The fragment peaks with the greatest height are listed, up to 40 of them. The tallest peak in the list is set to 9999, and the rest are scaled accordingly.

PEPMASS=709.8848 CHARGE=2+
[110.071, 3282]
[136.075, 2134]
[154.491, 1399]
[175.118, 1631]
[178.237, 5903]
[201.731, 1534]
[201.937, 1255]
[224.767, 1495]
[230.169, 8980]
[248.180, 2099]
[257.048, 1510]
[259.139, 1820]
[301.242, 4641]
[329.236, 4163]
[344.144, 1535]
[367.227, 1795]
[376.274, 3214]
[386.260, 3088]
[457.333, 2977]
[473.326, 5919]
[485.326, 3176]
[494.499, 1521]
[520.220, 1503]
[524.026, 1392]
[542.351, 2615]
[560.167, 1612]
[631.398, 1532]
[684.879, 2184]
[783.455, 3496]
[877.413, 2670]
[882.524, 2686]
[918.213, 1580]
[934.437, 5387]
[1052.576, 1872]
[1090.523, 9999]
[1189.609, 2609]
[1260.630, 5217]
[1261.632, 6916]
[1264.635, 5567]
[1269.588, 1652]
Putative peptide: (tmt)-VGVGPGSVC(cam)TTR [0.99]
Monoisotopic mass: 1417.7550 Da | Matched intensity: 47% | Order taken from the database: P5-S7, C9-T11
Peak annotations: 175.12 (y1), 877.41 (y8), 934.44 (y9), 1090.52 (y11), 329.24 (b1), 386.26 (b2), 485.33 (b3), 542.35 (b4), 783.46 (b7), 882.52 (b8), 259.14 (y2-NH3), 520.22 (y4-NH3), 301.24 (a1), 457.33 (a3), 230.17 (cleaved tag)

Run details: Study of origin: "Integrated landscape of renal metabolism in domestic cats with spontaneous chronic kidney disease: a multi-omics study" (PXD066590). The biological source of the sample is Felis catus. Sample details: material: kidney medulla. Proteins were cut into peptides with trypsin. Measured on Orbitrap Fusion Lumos.